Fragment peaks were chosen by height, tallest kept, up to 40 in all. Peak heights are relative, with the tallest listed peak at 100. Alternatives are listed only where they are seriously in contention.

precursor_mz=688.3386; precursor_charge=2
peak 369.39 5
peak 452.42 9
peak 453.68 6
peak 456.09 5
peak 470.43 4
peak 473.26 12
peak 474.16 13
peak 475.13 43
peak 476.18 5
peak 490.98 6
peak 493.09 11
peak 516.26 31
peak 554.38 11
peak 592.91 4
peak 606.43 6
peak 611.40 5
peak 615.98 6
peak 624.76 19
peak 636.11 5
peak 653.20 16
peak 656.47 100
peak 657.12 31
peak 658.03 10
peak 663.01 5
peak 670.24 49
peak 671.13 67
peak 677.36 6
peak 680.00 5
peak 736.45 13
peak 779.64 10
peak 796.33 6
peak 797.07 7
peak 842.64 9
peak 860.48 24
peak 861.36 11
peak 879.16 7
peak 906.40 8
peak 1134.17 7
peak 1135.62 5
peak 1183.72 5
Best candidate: KIVEQM[+15.9949]DM[+15.9949]PPR - 0.98
PTMs: oxidation on M6 and oxidation on M8; Elemental formula: C57H98N16O19S2; Theoretical neutral mass: 1374.6636 Da; Matched intensity: 20%
Ions assigned: y3 (369.39) | b4-H2O (452.42) | y7²⁺ (453.68) | b4 (470.43) | y4 (516.26) | y10²⁺ (624.76) | b7 (860.48) | b7 13C (861.36) | y7 (906.40) | b10-H2O (1183.72)

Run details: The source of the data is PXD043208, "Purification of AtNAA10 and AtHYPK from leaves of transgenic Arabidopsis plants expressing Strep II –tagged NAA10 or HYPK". This one is from Arabidopsis thaliana. Sample conditions: material: leaf; time: 6 weeks after germination; medium: soil, short-day; extract: Strep-Tactin XT affinity pull-down eluate. The enzyme used for digestion was trypsin. Data were collected with CID fragmentation on Q Exactive HF. Expect fragment mass errors of up to 0.5 m/z.